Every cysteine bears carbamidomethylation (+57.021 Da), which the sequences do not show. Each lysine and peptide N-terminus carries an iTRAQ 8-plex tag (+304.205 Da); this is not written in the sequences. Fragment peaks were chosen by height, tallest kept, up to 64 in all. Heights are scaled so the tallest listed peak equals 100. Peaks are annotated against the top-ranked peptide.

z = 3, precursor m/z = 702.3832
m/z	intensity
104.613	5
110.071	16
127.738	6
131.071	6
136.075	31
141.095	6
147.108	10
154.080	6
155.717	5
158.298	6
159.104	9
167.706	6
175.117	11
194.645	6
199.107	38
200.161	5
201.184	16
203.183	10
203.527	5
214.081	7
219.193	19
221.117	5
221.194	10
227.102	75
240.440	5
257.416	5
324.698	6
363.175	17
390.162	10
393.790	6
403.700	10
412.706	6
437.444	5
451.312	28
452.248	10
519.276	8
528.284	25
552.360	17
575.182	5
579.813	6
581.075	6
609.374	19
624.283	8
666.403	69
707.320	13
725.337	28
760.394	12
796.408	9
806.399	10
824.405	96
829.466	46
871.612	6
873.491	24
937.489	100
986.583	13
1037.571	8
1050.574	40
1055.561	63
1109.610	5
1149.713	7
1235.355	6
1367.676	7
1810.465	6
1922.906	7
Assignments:
- 136.075: immonium Y
- 199.107: int. PE-CO
- 227.102: int. PE
- 324.698: y4-H2O^2+
- 390.162: int. PEY
- 451.312: y1
- 452.248: b1
- 519.276: y7-H2O^2+
- 528.284: y7^2+
- 552.360: y2
- 609.374: y3
- 624.283: b3
- 666.403: y4
- 707.320: b4-H2O
- 725.337: b4
- 796.408: a5
- 806.399: b5-H2O
- 824.405: b5
- 829.466: y5
- 873.491: b6-CH4SO
- 937.489: b6
- 986.583: b7-CH4SO
- 1050.574: b7
- 1055.561: y7
Peptide: M[Oxidation]GDTVLLPEYGGTK
Match probability: 0.99
PTMs: oxidation on M1 | Elemental formula: C79[13C]14H153N21[15N]2O29S | Cleavages seen: 11 of 13 | Neutral mass: 2104.128 Da

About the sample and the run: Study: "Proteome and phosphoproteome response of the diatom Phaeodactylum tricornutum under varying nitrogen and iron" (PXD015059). Organism: Phaeodactylum tricornutum. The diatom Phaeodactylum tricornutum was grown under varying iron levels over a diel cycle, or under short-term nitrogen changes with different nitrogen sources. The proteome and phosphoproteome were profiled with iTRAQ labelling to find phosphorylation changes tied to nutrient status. Sample conditions: material: cells; fraction: fraction 2. What were the spectra measured on? LTQ Orbitrap Velos.